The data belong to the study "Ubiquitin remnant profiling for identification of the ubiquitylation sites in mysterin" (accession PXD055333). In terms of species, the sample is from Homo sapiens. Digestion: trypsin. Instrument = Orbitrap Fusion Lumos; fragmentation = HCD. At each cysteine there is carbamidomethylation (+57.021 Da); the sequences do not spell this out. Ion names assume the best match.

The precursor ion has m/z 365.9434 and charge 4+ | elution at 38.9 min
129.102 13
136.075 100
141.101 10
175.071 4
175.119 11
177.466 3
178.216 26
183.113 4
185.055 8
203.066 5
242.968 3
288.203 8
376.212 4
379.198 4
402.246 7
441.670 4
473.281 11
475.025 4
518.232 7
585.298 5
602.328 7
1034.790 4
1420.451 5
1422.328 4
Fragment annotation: 175.119 y1+, 288.203 y2+, 402.246 y3+, 473.281 y4+, 518.232 b4+, 585.298 y5-NH3+, 602.328 y5+
First choice: KMEEVK[+114.0429]EANIR, 0.98
Mods: a diglycine remnant of ubiquitin on K6; Elemental formula: C60H105N19O21S; From protein: Poly [ADP-ribose] polymerase 1 (PARP1, P09874); Residues: 442-452; Protein's organism: Homo sapiens; Measured neutral mass: 1459.744 Da; Residues the ladder does not order: K1-E4, V5-K6